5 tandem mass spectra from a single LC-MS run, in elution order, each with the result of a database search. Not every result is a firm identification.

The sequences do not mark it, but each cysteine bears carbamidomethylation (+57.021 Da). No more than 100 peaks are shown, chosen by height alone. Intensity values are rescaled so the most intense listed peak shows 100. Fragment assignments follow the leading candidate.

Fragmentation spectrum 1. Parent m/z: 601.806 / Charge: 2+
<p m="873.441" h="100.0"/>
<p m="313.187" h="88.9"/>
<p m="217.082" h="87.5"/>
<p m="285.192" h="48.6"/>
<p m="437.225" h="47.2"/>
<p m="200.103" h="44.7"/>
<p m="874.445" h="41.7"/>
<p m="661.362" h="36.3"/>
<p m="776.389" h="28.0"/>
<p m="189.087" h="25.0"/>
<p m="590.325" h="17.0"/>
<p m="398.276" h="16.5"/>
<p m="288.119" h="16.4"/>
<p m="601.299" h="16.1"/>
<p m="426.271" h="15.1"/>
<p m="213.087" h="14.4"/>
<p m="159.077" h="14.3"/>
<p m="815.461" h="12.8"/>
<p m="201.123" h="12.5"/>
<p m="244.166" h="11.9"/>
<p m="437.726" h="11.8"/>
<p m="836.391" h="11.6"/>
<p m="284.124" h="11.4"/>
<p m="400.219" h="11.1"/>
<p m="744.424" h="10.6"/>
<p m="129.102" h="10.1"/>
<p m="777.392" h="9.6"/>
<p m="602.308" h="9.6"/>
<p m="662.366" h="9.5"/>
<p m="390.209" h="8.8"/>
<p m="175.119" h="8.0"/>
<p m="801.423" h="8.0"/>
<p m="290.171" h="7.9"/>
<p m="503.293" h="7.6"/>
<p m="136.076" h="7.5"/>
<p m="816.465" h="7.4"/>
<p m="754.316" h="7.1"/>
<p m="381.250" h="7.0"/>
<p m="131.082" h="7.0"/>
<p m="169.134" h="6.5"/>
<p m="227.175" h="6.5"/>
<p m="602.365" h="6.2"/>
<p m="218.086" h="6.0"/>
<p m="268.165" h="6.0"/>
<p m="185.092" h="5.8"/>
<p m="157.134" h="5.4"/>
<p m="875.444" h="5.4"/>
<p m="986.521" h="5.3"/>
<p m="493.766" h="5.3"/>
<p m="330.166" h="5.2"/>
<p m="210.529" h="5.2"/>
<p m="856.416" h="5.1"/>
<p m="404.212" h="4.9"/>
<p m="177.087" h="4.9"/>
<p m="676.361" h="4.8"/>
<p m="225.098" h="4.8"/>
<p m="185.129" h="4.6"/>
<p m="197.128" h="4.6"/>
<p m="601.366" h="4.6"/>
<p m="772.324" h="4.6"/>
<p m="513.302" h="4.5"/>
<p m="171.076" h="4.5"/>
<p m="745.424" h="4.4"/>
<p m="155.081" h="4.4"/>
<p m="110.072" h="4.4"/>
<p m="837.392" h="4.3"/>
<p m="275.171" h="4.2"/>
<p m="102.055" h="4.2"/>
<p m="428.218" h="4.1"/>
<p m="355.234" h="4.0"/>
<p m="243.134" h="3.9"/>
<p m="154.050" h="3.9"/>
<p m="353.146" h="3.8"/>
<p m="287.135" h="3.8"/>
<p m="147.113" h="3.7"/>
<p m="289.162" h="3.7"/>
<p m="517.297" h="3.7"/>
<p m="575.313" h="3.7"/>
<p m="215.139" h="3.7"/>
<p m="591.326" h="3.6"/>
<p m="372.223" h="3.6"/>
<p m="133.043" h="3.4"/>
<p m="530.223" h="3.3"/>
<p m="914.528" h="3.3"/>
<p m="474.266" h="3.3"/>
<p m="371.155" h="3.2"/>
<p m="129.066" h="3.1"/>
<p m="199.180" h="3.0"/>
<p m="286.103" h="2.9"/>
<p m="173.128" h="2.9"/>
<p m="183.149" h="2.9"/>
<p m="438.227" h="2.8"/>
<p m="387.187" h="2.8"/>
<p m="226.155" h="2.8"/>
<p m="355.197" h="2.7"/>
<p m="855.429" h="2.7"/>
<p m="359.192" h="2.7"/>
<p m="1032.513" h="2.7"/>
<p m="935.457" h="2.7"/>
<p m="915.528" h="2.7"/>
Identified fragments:
| m/z | ion |
|---|---|
| 175.119 | y1 |
| 289.162 | y2 |
| 390.209 | y3 |
| 503.293 | y4 |
| 590.325 | y5 |
| 661.362 | y6 |
| 776.389 | y7 |
| 873.441 | y8 |
| 437.225 | y8²⁺ |
| 986.521 | y9 |
| 493.766 | y9²⁺ |
| 217.082 | b2 |
| 330.166 | b3 |
| 855.429 | y8-H2O |
| 856.416 | y8-NH3 |
| 428.218 | y8-H2O²⁺ |
| 189.087 | a2 |
| 284.124 | PDA internal |
| 371.155 | PDAS internal |
| 387.187 | DASI internal |
| 102.055 | immonium E |
| 218.086 | b2 iso1 |
| 437.726 | y8²⁺ iso1 |
| 438.227 | y8²⁺ iso2 |
| 591.326 | y5 iso1 |
| 662.366 | y6 iso1 |
| 777.392 | y7 iso1 |
| 874.445 | y8 iso1 |
| 875.444 | y8 iso2 |
Top candidate: SELPDASITNR (secure)
Protein: Uncharacterized protein LOC116300761 (LOC116300761, A0A6P8IFS6) | Protein positions: 714-724 | Precursor neutral mass: 1201.597 Da | Order not fixed by the main ion series: S1-E2

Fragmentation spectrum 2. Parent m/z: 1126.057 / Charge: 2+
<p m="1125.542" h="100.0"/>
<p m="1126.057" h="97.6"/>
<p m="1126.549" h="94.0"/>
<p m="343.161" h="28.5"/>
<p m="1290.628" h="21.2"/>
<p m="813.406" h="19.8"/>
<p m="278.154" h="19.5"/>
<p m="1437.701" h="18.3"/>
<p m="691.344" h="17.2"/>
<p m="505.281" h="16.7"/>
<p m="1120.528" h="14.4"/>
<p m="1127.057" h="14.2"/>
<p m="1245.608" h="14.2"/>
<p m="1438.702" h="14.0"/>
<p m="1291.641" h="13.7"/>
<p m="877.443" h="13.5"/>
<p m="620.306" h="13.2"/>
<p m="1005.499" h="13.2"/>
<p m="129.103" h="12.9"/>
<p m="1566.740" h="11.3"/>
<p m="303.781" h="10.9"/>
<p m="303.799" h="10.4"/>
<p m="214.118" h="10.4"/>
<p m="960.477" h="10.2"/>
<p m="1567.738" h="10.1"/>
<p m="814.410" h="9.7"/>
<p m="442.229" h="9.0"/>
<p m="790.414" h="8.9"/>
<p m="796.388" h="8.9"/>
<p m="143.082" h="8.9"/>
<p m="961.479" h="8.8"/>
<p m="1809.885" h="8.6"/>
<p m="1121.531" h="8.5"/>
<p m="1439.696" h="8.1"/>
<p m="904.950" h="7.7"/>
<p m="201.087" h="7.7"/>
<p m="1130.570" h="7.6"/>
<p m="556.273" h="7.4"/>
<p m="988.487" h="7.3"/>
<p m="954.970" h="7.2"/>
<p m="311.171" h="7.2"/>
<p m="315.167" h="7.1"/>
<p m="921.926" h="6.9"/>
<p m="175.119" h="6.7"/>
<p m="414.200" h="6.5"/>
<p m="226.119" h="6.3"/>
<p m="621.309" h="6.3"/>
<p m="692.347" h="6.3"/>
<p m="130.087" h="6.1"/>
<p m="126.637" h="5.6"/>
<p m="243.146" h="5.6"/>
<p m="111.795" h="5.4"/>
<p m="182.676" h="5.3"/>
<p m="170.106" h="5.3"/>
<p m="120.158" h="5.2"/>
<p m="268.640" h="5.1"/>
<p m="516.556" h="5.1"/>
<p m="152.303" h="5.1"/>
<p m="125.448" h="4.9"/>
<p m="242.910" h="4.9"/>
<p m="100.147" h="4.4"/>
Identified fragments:
| m/z | ion |
|---|---|
| 278.154 | y2 |
| 505.281 | y4 |
| 620.306 | y5 |
| 691.344 | y6 |
| 790.414 | y7 |
| 877.443 | y8 |
| 1005.499 | y9 |
| 1120.528 | y10 |
| 1290.628 | y12 |
| 1437.701 | y13 |
| 1566.740 | y14 |
| 904.950 | y16²⁺ |
| 143.082 | b2 |
| 214.118 | b3 |
| 343.161 | b4 |
| 442.229 | b5 |
| 556.273 | b6 |
| 813.406 | b8 |
| 960.477 | b9 |
| 1245.608 | b12 |
| 129.103 | y1-H2O |
| 130.087 | y1-NH3 |
| 796.388 | b8-NH3 |
| 921.926 | b18-NH3²⁺ |
| 315.167 | a4 |
| 201.087 | AE internal |
| 243.146 | NK internal |
| 414.200 | AEVN internal |
| 621.309 | y5 iso1 |
| 692.347 | y6 iso1 |
| 814.410 | b8 iso1 |
| 961.479 | b9 iso1 |
| 1121.531 | y10 iso1 |
| 1291.641 | y12 iso1 |
| 1438.702 | y13 iso1 |
| 1439.696 | y13 iso2 |
| 1567.738 | y14 iso1 |
Top candidate: AAAEVNKEFGLDQSVADNIMK via the M+1 peak (secure)
Protein: fumarate hydratase (LOC116294387, A0A6P8HN98) | Protein positions: 90-110 | Precursor neutral mass: 2250.099 Da (M+1 peak) | Order not fixed by the main ion series: G10-L11, N18-I19, M20-K21

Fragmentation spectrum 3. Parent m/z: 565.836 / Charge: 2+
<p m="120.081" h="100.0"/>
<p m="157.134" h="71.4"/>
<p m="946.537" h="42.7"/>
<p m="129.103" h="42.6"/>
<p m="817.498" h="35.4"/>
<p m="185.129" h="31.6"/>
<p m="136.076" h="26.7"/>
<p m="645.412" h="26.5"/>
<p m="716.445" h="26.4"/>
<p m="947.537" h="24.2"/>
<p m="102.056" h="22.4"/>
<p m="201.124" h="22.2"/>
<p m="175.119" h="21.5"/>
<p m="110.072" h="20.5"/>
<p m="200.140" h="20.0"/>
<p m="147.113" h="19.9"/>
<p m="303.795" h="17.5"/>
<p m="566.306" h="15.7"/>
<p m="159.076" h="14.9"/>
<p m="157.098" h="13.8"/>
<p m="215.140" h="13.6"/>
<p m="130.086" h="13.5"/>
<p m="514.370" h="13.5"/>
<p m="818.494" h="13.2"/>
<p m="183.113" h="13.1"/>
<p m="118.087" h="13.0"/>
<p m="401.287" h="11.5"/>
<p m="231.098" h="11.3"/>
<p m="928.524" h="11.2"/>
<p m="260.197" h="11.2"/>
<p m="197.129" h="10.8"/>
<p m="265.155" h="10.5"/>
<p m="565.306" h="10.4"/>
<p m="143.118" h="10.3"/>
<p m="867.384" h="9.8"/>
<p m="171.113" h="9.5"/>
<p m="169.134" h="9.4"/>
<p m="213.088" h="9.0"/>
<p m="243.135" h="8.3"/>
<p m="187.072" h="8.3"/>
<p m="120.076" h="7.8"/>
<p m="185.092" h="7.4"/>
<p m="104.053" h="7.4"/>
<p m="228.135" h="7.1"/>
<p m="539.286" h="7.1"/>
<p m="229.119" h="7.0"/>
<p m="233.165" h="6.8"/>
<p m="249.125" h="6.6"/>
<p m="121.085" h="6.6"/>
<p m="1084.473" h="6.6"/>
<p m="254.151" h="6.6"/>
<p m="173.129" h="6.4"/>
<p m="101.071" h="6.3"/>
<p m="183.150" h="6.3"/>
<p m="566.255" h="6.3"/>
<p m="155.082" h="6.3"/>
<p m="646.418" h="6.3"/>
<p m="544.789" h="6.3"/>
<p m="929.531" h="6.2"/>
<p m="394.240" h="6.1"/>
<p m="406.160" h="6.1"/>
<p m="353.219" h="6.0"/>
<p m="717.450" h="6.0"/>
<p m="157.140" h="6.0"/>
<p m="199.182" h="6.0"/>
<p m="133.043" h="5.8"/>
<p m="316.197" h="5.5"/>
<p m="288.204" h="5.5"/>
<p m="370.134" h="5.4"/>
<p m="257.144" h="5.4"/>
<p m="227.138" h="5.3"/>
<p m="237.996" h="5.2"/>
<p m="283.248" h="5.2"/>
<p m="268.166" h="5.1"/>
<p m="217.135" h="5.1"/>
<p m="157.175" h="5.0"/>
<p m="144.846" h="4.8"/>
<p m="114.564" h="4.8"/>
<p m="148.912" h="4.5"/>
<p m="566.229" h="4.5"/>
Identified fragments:
| m/z | ion |
|---|---|
| 175.119 | y1 |
| 288.204 | y2 |
| 401.287 | y3 |
| 514.370 | y4 |
| 645.412 | y5 |
| 716.445 | y6 |
| 817.498 | y7 |
| 946.537 | y8 |
| 185.129 | b2 |
| 928.524 | y8-H2O |
| 157.134 | a2 |
| 102.056 | immonium E |
| 104.053 | immonium M |
| 646.418 | y5 iso1 |
| 717.450 | y6 iso1 |
| 818.494 | y7 iso1 |
| 929.531 | y8-H2O iso1 |
| 947.537 | y8 iso1 |
Top candidate: ALETAMLLLR (secure)
Protein: T-complex protein 1 subunit gamma (LOC116306122, A0A6P8IY04) | Protein positions: 506-515 | Precursor neutral mass: 1129.657 Da | Order not fixed by the main ion series: A1-L2

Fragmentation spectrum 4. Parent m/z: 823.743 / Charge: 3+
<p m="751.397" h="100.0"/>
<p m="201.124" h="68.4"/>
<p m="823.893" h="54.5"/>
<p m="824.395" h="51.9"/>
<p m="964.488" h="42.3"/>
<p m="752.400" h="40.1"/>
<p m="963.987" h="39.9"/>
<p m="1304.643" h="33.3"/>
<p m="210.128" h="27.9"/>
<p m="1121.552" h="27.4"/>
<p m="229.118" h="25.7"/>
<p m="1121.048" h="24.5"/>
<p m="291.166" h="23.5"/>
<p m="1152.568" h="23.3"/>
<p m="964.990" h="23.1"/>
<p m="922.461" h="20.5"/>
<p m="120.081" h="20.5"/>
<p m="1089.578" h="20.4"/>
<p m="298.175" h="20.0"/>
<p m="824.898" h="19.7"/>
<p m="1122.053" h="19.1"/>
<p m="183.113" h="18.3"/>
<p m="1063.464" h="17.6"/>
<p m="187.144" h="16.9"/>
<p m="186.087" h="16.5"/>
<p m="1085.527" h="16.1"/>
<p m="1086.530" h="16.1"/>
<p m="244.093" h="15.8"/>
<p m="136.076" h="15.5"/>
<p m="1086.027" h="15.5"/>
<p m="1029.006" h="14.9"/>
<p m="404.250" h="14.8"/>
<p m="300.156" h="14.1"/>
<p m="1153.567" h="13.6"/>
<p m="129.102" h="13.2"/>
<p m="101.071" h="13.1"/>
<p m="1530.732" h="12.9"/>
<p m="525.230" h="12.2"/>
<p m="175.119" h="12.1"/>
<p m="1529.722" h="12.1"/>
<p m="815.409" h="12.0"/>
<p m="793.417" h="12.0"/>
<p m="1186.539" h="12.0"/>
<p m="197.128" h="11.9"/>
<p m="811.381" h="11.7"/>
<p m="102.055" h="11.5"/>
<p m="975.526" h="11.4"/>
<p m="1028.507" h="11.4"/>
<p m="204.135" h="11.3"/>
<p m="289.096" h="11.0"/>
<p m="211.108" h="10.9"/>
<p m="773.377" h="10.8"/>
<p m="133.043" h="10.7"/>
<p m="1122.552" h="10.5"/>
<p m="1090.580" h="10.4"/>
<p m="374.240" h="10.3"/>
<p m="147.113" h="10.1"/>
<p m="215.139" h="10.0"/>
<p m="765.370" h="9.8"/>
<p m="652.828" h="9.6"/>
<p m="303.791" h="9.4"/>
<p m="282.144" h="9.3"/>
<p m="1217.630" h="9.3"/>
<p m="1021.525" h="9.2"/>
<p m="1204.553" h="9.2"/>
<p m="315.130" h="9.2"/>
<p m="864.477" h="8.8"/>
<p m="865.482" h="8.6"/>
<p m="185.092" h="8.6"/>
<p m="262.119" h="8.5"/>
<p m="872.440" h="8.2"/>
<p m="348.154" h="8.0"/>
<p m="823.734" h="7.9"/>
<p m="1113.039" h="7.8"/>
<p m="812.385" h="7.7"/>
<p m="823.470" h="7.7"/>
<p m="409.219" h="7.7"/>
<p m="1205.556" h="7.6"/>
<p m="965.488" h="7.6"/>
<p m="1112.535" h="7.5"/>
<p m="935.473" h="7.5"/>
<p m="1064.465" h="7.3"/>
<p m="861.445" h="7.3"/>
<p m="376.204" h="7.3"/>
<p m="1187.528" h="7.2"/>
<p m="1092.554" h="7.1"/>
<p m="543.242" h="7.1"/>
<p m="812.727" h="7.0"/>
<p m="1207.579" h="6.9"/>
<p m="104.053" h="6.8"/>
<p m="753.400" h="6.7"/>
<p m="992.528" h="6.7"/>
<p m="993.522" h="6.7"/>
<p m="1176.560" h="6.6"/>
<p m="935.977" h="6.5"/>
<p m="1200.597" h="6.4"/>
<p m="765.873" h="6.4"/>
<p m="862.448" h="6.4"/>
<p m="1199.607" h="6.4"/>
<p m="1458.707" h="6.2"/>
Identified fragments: no assignments
Top candidate: no confident match
Precursor neutral mass: 2468.207 Da

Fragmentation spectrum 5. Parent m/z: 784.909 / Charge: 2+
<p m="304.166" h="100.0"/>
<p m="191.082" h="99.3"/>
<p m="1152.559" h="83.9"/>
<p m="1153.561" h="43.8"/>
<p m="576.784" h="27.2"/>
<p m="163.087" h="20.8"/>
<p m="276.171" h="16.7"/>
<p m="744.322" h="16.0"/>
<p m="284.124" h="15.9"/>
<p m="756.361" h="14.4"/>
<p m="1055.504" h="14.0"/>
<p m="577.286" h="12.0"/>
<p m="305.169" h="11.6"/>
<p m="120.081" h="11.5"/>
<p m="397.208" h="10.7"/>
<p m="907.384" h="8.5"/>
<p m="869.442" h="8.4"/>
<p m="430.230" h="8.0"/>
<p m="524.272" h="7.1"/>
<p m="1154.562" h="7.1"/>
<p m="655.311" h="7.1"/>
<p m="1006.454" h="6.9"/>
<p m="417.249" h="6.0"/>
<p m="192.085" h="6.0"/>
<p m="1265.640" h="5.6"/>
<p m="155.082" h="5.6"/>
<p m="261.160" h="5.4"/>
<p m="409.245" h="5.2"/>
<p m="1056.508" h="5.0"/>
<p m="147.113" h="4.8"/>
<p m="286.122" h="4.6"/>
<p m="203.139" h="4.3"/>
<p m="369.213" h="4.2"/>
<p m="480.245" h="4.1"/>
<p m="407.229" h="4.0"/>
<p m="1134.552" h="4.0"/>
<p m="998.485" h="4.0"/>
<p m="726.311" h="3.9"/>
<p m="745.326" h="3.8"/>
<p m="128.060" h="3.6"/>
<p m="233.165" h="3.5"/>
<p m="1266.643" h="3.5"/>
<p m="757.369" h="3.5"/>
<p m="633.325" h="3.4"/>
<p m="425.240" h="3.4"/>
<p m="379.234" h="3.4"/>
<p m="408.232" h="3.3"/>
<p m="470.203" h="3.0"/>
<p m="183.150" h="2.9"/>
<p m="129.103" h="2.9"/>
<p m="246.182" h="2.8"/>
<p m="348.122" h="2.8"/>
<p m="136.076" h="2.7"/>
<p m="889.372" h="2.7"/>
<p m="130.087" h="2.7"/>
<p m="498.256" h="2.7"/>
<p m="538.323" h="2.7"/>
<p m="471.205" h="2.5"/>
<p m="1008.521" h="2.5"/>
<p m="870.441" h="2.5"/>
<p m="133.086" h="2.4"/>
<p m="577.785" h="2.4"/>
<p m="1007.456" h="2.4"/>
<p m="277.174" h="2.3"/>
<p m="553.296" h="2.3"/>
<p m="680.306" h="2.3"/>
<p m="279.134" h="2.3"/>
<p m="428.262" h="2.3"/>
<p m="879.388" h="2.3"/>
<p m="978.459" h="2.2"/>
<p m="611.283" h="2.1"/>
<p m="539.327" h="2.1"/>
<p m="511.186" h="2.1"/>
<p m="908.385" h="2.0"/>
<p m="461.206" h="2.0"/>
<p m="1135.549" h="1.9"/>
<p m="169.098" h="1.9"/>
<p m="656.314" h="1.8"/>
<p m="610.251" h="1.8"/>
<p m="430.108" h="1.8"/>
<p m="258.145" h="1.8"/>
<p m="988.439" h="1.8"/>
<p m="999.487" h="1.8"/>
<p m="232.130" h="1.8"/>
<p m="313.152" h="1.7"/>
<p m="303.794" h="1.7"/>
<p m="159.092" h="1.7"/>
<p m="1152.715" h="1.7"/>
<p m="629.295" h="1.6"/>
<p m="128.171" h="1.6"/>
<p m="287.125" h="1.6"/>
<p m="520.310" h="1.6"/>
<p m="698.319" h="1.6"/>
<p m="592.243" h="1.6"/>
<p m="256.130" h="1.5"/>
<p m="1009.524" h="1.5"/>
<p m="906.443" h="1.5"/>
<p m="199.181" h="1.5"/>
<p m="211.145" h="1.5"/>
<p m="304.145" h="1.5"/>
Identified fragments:
| m/z | ion |
|---|---|
| 147.113 | y1 |
| 246.182 | y2 |
| 409.245 | y3 |
| 524.272 | y4 |
| 655.311 | y5 |
| 756.361 | y6 |
| 869.442 | y7 |
| 998.485 | y8 |
| 1055.504 | y9 |
| 1152.559 | y10 |
| 576.784 | y10²⁺ |
| 1265.640 | y11 |
| 633.325 | y11²⁺ |
| 191.082 | b1 |
| 304.166 | b2 |
| 417.249 | b3 |
| 129.103 | y1-H2O |
| 130.087 | y1-NH3 |
| 1134.552 | y10-H2O |
| 163.087 | a1 |
| 276.171 | a2 |
| 155.082 | PG internal |
| 183.150 | IP-CO internal |
| 211.145 | IP internal |
| 284.124 | PGE internal |
| 348.122 | TMD internal |
| 397.208 | IPGE internal |
| 461.206 | ITMD internal |
| 498.256 | PGEIT internal |
| 511.186 | TMDY internal |
| 629.295 | PGEITM internal |
| 120.081 | immonium F |
| 136.076 | immonium Y |
| 192.085 | b1 iso1 |
| 277.174 | a2 iso1 |
| 305.169 | b2 iso1 |
| 577.286 | y10²⁺ iso1 |
| 577.785 | y10²⁺ iso2 |
| 656.314 | y5 iso1 |
| 757.369 | y6 iso1 |
| 870.441 | y7 iso1 |
| 999.487 | y8 iso1 |
| 1056.508 | y9 iso1 |
| 1135.549 | y10-H2O iso1 |
| 1153.561 | y10 iso1 |
| 1154.562 | y10 iso2 |
| 1266.643 | y11 iso1 |
Top candidate: [Carbamyl]-FIIPGEITMDYVK (probable)
Protein: Uncharacterized protein LOC116298229 (LOC116298229, A0A6P8I3P0) | Protein positions: 292-304 | Precursor neutral mass: 1567.803 Da | Order not fixed by the main ion series: none

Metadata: The sample was obtained from Actinia fragacea. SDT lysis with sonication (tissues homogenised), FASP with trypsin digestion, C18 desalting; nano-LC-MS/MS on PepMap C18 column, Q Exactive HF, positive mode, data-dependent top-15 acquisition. Experimental condition: extract: SDT buffer protein extract, trypsin digest. Protein cleavage by trypsin. Fragment spectra were generated by HCD and measured on Q Exactive HF.